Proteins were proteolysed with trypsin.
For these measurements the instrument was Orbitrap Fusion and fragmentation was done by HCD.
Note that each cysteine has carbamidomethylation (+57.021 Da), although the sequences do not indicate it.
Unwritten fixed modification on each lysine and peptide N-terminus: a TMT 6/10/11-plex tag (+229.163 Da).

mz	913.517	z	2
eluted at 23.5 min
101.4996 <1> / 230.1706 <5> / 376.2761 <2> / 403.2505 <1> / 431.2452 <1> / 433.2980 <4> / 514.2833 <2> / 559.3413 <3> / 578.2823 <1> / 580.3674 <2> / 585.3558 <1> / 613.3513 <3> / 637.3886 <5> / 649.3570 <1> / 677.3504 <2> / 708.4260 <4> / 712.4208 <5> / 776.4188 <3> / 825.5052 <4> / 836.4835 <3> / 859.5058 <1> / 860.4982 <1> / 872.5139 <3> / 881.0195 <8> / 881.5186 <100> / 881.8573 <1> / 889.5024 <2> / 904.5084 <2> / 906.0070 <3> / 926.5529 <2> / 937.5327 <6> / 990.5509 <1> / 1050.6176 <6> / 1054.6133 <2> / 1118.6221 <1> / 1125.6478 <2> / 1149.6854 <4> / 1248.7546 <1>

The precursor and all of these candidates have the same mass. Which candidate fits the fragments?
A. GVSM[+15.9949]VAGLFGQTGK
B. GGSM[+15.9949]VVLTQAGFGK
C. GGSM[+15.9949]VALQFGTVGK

B
Counting the matched b and y ions gives 2 for A, 16 for B and 7 for C.

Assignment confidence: 99%
Peak labels:
ion	m/z
tag ion	230.1706
y1	376.2761
a3	403.2505
b3	431.2452
y2	433.2980
b4-CH4SO	514.2833
b4	578.2823
y3	580.3674
b5-CH4SO	613.3513
y4	637.3886
a5	649.3570
b5	677.3504
y5	708.4260
b6-CH4SO	712.4208
b6	776.4188
b7-CH4SO	825.5052
y6	836.4835
p-CH4SO++	881.5186
b7	889.5024
p-H2O++	904.5084
b8-CH4SO	926.5529
y7	937.5327
b8	990.5509
y8	1050.6176
b9-CH4SO	1054.6133
b10-CH4SO	1125.6478
y9	1149.6854
y10	1248.7546